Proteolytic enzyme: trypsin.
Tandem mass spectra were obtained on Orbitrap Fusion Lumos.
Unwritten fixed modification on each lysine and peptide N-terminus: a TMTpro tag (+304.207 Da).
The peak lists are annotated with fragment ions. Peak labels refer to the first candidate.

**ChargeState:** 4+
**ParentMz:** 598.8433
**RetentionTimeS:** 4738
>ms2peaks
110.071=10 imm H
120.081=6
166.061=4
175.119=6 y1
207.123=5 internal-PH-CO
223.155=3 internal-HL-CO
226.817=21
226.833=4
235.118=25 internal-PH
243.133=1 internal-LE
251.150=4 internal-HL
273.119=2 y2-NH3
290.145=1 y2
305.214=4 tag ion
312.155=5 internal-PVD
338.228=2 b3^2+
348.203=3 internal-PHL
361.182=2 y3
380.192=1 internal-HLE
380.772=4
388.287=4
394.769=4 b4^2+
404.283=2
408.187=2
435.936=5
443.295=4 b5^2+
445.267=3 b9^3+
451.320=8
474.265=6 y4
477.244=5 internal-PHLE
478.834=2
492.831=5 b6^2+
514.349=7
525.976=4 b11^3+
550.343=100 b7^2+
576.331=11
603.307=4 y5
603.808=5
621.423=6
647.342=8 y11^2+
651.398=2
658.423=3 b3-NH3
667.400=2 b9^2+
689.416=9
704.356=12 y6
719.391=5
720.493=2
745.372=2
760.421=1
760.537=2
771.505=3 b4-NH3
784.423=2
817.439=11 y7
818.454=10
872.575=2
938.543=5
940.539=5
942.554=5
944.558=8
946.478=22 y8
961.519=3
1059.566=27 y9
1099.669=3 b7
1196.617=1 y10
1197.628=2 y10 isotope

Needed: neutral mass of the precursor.
Mass (neutral) 2391.344 Da, computed as (m/z − 1.00728) × 4.

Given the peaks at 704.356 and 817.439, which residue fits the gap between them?
Between the peaks lies a gap of 113.083, matching leucine or isoleucine (L/I), for which the residue mass is 113.084.

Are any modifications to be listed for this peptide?
None to report.

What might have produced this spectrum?
* RITLPVDPHLEITEIADR 99%

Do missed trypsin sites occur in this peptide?
The sequence shows 1: after R1.

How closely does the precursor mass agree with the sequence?
Theoretical m/z 598.8434; mass error -0.2 ppm.

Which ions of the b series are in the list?
b3, b4, b5, b6, b7, b9 and b11.

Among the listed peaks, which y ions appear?
y1, y2, y3, y4, y5, y6, y7, y8, y9, y10 and y11.